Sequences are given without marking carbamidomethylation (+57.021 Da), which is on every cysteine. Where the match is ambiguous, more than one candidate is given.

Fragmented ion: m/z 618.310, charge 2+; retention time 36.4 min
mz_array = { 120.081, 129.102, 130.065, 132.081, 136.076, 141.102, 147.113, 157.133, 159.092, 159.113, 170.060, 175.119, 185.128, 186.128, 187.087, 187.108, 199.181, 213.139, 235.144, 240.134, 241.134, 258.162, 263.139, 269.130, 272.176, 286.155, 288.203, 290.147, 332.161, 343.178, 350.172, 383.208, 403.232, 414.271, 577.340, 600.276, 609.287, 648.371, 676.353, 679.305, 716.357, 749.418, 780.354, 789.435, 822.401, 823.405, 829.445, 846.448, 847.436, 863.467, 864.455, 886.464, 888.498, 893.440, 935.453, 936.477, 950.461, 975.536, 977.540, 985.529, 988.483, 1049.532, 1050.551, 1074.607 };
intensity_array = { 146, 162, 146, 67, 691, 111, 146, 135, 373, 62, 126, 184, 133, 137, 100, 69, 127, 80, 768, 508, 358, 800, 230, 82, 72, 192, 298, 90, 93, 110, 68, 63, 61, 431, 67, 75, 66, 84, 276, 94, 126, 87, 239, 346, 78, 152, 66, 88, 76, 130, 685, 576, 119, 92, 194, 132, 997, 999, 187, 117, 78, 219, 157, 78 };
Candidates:
- WVGLTM[+15.9949]EDIR - 0.99
Modifications: oxidation on M6; Calculated monoisotopic mass: 1234.6016 Da; Matched intensity: 33%; Bonds covered: 8 of 9
Explained peaks:
159.092 → W immonium
175.119 → y1
258.162 → a2
286.155 → b2
288.203 → y2
343.178 → b3
403.232 → y3
679.305 → y5
716.357 → y6-CH4SO
780.354 → y6
829.445 → y7-CH4SO
886.464 → y8-CH4SO
893.440 → y7
950.461 → y8
985.529 → y9-CH4SO
1049.532 → y9

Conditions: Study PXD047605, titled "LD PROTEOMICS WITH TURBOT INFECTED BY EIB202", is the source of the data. Species: Scophthalmus maximus. Experimental condition: material: liver lipid droplets; time: 48 hours post-injection; treatment: PBS injection (control). Proteins were subjected to digestion with trypsin. Spectra from Q Exactive HF, fragmentation method HCD.